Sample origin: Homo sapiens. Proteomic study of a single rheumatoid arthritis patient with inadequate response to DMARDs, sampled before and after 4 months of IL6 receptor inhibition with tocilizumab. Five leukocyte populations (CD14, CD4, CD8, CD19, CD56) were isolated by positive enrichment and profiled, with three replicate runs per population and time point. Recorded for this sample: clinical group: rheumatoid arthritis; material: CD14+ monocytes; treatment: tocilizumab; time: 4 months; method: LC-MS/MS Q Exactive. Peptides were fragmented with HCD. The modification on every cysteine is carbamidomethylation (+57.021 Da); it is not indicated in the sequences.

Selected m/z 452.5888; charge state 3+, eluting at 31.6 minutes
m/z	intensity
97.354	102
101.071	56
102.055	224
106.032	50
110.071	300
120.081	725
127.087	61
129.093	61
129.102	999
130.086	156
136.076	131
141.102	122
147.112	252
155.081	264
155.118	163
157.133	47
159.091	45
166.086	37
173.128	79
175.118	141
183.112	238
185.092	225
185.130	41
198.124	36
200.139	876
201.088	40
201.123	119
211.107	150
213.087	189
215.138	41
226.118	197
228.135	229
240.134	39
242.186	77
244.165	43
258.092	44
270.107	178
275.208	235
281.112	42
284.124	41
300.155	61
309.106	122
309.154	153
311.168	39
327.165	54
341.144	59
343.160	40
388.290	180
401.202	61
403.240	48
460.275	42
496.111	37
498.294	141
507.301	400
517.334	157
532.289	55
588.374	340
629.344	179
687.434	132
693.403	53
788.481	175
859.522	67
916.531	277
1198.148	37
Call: NLDPGATVAEIKK
Match confidence: almost certain, 99%
Also possible: -
Modifications: none; Chemical formula: C59H102N16O20; Monoisotopic mass: 1354.7456 Da; Bond coverage: 11 of 12; Taxon: Homo sapiens; Neutral mass: 1354.745 Da; Residues the ladder does not order: N1-L2
Peak labels:
97.354	102	?
101.071	56	?
102.055	224	Imm-E
106.032	50	?
110.071	300	?
120.081	725	?
127.087	61	?
129.093	61	?
129.102	999	y1-H2O
130.086	156	y1-NH3
136.076	131	?
141.102	122	?
147.112	252	y1
155.081	264	?
155.118	163	?
157.133	47	?
159.091	45	?
166.086	37	?
173.128	79	?
175.118	141	?
183.112	238	?
185.092	225	?
185.130	41	?
198.124	36	?
200.139	876	a2
201.088	40	?
201.123	119	?
211.107	150	b2-NH3
213.087	189	?
215.138	41	?
226.118	197	int. PGA
228.135	229	b2
240.134	39	?
242.186	77	?
244.165	43	?
258.092	44	?
270.107	178	int. DPG
275.208	235	y2
281.112	42	?
284.124	41	?
300.155	61	int. VAE
309.106	122	?
309.154	153	?
311.168	39	?
327.165	54	int. PGAT
341.144	59	int. DPGA
343.160	40	b3
388.290	180	y3
401.202	61	int. TVAE
403.240	48	?
460.275	42	?
496.111	37	?
498.294	141	y10-H2O++
507.301	400	y10++
517.334	157	y4
532.289	55	?
588.374	340	y5
629.344	179	?
687.434	132	y6
693.403	53	?
788.481	175	y7
859.522	67	y8
916.531	277	y9
1198.148	37	?